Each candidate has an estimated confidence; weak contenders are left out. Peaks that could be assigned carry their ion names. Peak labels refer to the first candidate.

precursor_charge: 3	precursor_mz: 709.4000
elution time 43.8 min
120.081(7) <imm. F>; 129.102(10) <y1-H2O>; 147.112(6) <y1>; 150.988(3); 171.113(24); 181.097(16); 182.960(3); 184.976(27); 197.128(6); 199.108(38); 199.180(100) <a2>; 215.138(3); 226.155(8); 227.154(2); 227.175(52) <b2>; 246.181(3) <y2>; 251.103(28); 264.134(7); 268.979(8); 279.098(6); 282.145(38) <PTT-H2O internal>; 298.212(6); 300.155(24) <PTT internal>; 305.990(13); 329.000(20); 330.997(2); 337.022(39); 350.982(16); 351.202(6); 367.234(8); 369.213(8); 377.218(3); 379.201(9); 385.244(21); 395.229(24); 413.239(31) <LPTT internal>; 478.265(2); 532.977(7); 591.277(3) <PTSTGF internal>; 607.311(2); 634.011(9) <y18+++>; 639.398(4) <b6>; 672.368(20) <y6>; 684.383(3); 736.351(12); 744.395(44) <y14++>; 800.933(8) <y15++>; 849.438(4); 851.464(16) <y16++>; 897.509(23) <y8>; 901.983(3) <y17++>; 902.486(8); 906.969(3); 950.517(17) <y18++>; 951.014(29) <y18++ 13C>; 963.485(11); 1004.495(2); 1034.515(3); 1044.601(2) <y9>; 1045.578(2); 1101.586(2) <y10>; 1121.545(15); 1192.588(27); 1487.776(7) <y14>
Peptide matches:
  LLPTTLPTSTGFPKPNSQVK 0.99
PTMs: none | Formula: C97H160N24O29 | Calculated mass: 2125.1783 Da | Mass error: -0.1 ppm | Intensity explained: 50% | Bond coverage: 11 of 19 | Species: Homo sapiens | Precursor neutral mass: 2125.178 Da | Order taken from the database: P7-T10, P13-K14, P15-Q18

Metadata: The material is from Homo sapiens. The data were collected using HCD fragmentation.